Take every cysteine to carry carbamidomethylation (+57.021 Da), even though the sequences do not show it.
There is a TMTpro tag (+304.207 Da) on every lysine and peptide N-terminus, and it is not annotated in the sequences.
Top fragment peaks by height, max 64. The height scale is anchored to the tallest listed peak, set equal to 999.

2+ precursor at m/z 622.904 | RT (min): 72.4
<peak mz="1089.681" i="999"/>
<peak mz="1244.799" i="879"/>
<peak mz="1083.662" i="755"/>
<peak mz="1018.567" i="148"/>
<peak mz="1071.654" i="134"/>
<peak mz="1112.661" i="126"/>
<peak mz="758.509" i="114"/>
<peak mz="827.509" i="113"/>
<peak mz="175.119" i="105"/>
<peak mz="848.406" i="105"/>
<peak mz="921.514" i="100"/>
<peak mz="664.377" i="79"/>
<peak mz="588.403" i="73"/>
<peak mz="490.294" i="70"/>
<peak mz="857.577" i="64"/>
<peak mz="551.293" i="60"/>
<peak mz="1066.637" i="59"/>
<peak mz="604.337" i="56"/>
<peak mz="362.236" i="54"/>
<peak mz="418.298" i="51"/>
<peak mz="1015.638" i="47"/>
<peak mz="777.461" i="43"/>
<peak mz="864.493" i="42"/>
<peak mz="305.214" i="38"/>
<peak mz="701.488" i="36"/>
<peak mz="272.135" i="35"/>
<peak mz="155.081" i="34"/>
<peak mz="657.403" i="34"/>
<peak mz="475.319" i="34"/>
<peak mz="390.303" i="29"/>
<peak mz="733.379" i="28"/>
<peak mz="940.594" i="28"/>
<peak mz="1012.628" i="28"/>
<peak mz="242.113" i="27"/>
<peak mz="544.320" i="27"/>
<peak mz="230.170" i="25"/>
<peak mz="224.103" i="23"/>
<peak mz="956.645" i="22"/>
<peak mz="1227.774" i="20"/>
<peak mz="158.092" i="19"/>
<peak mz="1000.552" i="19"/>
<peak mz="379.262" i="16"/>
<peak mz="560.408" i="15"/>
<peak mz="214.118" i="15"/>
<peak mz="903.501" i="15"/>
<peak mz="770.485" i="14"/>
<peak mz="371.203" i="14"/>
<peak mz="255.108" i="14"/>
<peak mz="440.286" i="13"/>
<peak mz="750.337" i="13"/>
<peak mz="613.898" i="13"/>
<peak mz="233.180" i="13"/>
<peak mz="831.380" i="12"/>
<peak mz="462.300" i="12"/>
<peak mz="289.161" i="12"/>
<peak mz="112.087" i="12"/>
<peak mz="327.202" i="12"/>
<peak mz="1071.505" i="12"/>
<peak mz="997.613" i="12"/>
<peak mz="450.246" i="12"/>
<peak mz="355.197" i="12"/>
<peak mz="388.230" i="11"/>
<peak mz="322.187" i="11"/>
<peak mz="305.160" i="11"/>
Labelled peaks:
mz,ion
175.119,y1 +R
289.161,y2 +N
388.230,y3 +V
544.320,y5 +GV
657.403,y6 +I
770.485,y7 +I
827.509,y8 +G
418.298,b1 +L
475.319,b2 +G
588.403,b3 +I
701.488,b4 +I
758.509,b5 +G
857.577,b6 +V
956.645,b7 +V
158.092,y1-NH3
272.135,y2-NH3
371.203,y3-NH3
390.303,a1
560.408,a3
613.898,prec-H2O²⁺
1244.799,prec
112.087,imm R-NH3
305.214,intact tag
Hits:
1) LGIIGVVNR (confidence 0.99)
Chemical formula: C50[13C]7H102N14[15N]2O14; Theoretical neutral mass: 1243.7937 Da; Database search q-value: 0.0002; Source protein: Dynamin-1-like protein (Dnm1l, O35303); Taxon: Rattus norvegicus; Stretches of unproven order: none

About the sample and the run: Derived from Rattus norvegicus. Digestion protease: trypsin. MS used: Q Exactive HF.